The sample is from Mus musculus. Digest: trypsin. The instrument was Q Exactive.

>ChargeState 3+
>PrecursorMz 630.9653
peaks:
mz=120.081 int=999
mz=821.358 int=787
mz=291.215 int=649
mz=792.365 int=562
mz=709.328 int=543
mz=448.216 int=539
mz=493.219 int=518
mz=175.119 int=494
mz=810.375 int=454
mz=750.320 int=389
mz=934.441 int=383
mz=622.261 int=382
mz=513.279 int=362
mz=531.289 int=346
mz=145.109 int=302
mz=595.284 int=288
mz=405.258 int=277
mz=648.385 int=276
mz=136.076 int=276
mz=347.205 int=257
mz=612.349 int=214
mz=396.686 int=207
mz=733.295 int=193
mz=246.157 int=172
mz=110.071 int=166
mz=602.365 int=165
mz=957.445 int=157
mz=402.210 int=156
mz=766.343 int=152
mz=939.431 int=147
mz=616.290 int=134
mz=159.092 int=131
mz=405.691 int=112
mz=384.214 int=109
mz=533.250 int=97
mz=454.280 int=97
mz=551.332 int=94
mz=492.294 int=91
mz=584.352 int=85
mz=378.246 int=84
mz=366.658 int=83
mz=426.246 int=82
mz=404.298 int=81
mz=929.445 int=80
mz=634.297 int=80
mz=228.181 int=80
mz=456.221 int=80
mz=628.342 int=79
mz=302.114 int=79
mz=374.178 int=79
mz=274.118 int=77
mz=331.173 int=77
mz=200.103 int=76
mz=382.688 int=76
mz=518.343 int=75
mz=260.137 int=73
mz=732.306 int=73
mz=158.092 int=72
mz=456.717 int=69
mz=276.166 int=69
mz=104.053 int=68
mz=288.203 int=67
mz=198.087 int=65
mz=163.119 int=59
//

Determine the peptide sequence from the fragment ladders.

Charge 3+ and m/z 630.9653 put the neutral mass of the precursor at 1889.874 Da.

With water plus a proton (19.018) as the starting point, the y ladder from the C-terminus reads:
y1 175.119: +156.101 = R
y2 276.166: +101.047 = T
y4 493.219: +217.053 = a gap, perhaps C(+57.02) + G
y5 622.261: +129.042 = E
y6 750.320: +128.059 = Q
y7 821.358: +71.038 = A
y8 934.441: +113.083 = L/I
Subtracting the last y ion from MH+: 956.44 = residues not identified by this step

b ions in order from the N-terminus, measured from a proton (1.007):
b1 246.157: +245.150 = T with the terminal +144.10
b3 448.216: +202.059 = a gap, perhaps A + M, or D + S
b4 595.284: +147.068 = F
b5 709.328: +114.044 = N
b6 810.375: +101.047 = T
b7 957.445: +147.070 = F

Putting the steps together: (+144.10)-T[gap 202.059]FNTFLAQE[gap 217.053]TR. This is not a full sequence. L stands for leucine or isoleucine, which have the same mass.

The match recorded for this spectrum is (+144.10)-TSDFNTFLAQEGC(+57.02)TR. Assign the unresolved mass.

SD accounts for the 202.059 gap (calc. 202.059).
GC(+57.02) accounts for the 217.053 gap (calc. 217.052).
Peptide mass: 1889.870 Da (calculated).

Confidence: 99%
Matched peaks: [(175.119, "y1"), (276.166, "y2"), (493.219, "y4"), (622.261, "y5"), (750.320, "y6"), (821.358, "y7"), (934.441, "y8"), (246.157, "b1"), (448.216, "b3"), (595.284, "b4"), (709.328, "b5"), (810.375, "b6"), (957.445, "b7"), (158.092, "y1-NH3"), (732.306, "y6-H2O"), (733.295, "y6-NH3"), (366.658, "y6-H2O 2+"), (792.365, "b6-H2O"), (939.431, "b7-H2O"), (929.445, "a7"), (200.103, "AQ internal"), (120.081, "imm. F"), (145.109, "tag ion")]